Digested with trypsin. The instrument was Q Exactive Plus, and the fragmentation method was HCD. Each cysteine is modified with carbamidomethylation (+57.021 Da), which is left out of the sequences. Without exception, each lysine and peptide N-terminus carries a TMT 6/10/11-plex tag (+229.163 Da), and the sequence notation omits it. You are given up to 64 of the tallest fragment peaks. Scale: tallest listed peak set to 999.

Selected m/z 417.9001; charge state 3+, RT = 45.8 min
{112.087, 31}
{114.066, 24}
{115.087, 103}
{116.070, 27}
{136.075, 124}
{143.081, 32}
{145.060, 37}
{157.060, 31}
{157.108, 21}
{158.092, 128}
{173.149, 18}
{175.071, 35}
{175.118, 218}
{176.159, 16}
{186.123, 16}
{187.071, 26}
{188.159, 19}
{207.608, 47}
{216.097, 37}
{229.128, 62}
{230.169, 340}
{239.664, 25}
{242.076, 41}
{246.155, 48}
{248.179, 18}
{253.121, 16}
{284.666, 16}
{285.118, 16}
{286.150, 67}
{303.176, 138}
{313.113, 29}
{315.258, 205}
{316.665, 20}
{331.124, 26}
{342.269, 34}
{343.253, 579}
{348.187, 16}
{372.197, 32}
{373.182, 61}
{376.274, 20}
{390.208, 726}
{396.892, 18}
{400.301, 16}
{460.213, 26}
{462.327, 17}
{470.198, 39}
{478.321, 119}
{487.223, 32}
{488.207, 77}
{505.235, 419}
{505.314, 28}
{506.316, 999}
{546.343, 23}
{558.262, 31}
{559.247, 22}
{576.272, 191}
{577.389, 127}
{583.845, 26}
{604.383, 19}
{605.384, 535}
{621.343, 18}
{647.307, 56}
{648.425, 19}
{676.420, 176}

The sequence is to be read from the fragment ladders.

The neutral mass of the precursor (m/z 417.9001, 3+) is 1250.678 Da.

Beginning at water plus a proton (19.018), read the y ions from the C-terminus:
y1 175.118: +156.100 = R
y2 246.155: +71.037 = A
y3 303.176: +57.021 = G
y4 390.208: +87.032 = S
y5 505.235: +115.027 = tentatively D
y6 576.272: +71.037 = A
y7 647.307: +71.035 = A
Interval from the last y ion to the full peptide (MH+): 604.38 = a stretch of undetermined residues

b ladder, read from the N-terminal end, beginning with a proton (1.007):
b1 343.253: +342.246 = L/I with the terminal +229.16
b2 506.316: +163.063 = Y
b3 605.384: +99.068 = V
b4 676.420: +71.036 = A

Putting the steps together: LYVAA[115.027 Da]SGAR. This is not a full sequence. Mass does not tell L from I, so L stands for either.

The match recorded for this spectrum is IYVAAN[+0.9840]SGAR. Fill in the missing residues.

115.027 Da is N[+0.9840], whose residues add up to 115.027.
The peptide's calculated mass is 1250.682 Da.

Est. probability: 0.99
Labelled peaks:
ion	m/z
imm(R-NH3)	112.087
internal AA-CO	115.087
imm(Y)	136.075
internal AA	143.081
internal SG	145.060
y(1)-H2O+	157.108
y(1)-NH3+	158.092
y(1)+	175.118
internal AN[+0.9840]	187.071
internal SGA	216.097
y(2)-NH3+	229.128
whole tag	230.169
y(2)+	246.155
y(5)++	253.121
y(3)-NH3+	286.150
y(3)+	303.176
a(1)+	315.258
internal AN[+0.9840]SG	331.124
b(1)+	343.253
y(4)-H2O+	372.197
y(4)-NH3+	373.182
y(4)+	390.208
a(2)+	478.321
y(5)-H2O+	487.223
y(5)-NH3+	488.207
y(5)+	505.235
b(2)+	506.316
y(6)-H2O+	558.262
y(6)-NH3+	559.247
y(6)+	576.272
a(3)+	577.389
b(3)+	605.384
y(7)+	647.307
a(4)+	648.425
b(4)+	676.420